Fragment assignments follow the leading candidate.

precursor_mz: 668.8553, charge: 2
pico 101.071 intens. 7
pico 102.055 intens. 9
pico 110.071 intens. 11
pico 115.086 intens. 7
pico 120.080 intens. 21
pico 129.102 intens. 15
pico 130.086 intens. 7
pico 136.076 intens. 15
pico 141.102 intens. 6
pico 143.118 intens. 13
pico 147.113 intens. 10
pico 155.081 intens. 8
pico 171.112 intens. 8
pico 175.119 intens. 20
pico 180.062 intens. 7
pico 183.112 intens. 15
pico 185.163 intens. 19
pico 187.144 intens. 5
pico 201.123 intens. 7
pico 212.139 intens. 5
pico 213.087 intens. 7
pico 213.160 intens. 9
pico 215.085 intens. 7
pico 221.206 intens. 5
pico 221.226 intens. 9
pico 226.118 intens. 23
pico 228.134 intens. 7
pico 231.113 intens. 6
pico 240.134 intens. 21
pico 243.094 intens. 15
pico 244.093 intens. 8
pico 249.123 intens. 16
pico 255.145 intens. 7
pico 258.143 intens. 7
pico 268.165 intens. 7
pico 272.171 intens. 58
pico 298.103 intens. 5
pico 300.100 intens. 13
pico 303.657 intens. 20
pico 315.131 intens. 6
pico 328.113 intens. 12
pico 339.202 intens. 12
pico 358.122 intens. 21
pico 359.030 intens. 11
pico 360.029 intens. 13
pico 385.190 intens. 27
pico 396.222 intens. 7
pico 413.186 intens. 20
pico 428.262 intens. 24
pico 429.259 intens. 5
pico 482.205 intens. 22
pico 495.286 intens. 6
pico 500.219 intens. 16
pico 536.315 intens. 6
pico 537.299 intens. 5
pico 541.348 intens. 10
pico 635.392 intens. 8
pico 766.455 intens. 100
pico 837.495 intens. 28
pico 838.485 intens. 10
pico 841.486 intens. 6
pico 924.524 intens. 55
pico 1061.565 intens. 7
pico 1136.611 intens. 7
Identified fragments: 175.119: y1 +R | 272.171: y2 +P | 428.262: y4 +GV | 541.348: y5 +L | 766.455: y7 +PQ | 837.495: y8 +A | 924.524: y9 +S | 300.100: b3 +C(pyrocam)VG | 413.186: b4 +L | 500.219: b5 +S | 255.145: y2-17 | 482.205: b5-18 | 215.085: a2 | 385.190: a4 | 143.118: internal-GL-28 | 171.112: internal-GL | 183.112: internal-LS-18 | 201.123: internal-LS | 226.118: internal-PQ | 240.134: internal-GLS-18 | 258.143: internal-GLS | 339.202: internal-PQL | 396.222: internal-PQLG | 101.071: Imm-Q
Match: C(pyrocam)VGLSAPQLGVPR (70%)

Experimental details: Species in the dataset: Caenorhabditis elegans and Homo sapiens. Digest: trypsin. MS instrument: Q Exactive HF | fragmentation: HCD.